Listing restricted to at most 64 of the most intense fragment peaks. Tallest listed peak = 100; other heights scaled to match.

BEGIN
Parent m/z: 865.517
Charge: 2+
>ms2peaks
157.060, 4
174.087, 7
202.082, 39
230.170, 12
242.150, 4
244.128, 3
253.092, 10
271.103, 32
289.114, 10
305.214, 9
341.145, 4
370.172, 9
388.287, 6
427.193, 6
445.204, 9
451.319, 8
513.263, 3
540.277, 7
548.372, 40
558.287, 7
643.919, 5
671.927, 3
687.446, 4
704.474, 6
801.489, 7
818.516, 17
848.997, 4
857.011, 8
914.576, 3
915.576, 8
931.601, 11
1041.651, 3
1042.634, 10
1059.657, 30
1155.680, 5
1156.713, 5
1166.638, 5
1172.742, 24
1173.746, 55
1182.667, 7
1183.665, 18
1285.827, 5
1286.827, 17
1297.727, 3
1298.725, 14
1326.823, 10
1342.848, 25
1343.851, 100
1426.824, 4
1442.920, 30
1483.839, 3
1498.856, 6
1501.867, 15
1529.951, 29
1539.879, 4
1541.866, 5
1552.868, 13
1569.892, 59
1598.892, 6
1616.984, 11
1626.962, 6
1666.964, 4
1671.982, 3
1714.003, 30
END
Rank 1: NSSVGLIQLNRPK(tmtpro) [99%]
Theoretical neutral mass: 1729.0171 Da | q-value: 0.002 | Neutral mass: 1729.019 Da
Annotated peaks: 174.087: a2, 202.082: b2, 244.128: internal-SVG, 271.103: b3-H2O, 289.114: b3, 305.214: whole tag, 370.172: b4-H2O, 427.193: b5-H2O, 445.204: b5, 451.319: y1, 540.277: b6-H2O, 548.372: y2, 558.287: b6, 671.927: y9²⁺, 687.446: y3-NH3, 704.474: y3, 801.489: y4-NH3, 818.516: y4, 914.576: y5-NH3, 931.601: y5, 1042.634: y6-NH3, 1059.657: y6, 1172.742: y7, 1182.667: b11, 1285.827: y8, 1342.848: y9

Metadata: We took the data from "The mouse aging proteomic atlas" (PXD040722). The sample originates from Mus musculus. Experimental condition: strain: C57BL/6J; genotype: wild type; mixed in run: ages 6, 15, 24 and 30 months. Peptides were produced with trypsin as the protease. Instrument: Orbitrap Fusion Lumos.